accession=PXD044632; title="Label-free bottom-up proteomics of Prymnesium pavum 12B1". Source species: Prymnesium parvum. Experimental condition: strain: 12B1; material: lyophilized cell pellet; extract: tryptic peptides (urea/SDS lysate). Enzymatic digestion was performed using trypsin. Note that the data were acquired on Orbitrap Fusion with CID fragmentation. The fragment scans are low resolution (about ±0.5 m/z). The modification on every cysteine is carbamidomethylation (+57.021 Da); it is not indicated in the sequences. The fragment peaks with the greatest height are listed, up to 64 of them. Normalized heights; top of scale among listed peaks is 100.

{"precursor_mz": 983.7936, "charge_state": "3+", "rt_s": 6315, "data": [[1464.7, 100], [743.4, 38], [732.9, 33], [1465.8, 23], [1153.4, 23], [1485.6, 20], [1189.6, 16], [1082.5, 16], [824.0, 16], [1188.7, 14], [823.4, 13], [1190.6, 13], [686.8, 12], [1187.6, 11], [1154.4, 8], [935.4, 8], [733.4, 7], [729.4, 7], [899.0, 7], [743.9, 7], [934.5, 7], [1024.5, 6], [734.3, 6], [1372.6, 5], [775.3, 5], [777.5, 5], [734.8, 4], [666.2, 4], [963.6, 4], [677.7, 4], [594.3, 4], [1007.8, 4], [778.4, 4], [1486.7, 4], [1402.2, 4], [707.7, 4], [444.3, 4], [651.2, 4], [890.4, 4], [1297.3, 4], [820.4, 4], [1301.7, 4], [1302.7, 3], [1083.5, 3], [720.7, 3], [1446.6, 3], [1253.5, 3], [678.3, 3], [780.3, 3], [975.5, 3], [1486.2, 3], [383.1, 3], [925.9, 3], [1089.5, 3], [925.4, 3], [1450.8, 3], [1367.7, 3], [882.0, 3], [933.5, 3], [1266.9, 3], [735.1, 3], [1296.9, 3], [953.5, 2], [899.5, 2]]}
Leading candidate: TDHQAISEAAYANIPTIAFCDTDSPLK (prob. 99%)
Modified residues: only the fixed ones | Molecular formula: C128H197N33O45S | Mass error: -9.2 ppm | Intensity explained: 64% | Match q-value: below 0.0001 | Species: Prymnesium parvum | Order taken from the database: T1-I6, S7-A9, A12-N13, T16-I17, F19-C20, D21-D23, P25-L26
Fragment annotation: y4 = 444.3, b11²⁺ = 594.3, b6 = 666.2, b13²⁺ = 686.8, y13²⁺ = 732.9, b14²⁺ = 743.4, y7 = 775.3, y16²⁺ = 882.0, b17²⁺ = 899.0, b18²⁺ = 934.5, b9 = 953.5, y17²⁺ = 963.6, b10 = 1024.5, y9 = 1082.5, y9 M+1 = 1083.5, y10 = 1153.4, y10 M+1 = 1154.4, b11 = 1187.6, b23²⁺ = 1253.5, b24²⁺ = 1297.3, y12 = 1367.7, b13 = 1372.6, b26²⁺ = 1402.2, y13 = 1464.7, y13 M+1 = 1465.8, b14 = 1485.6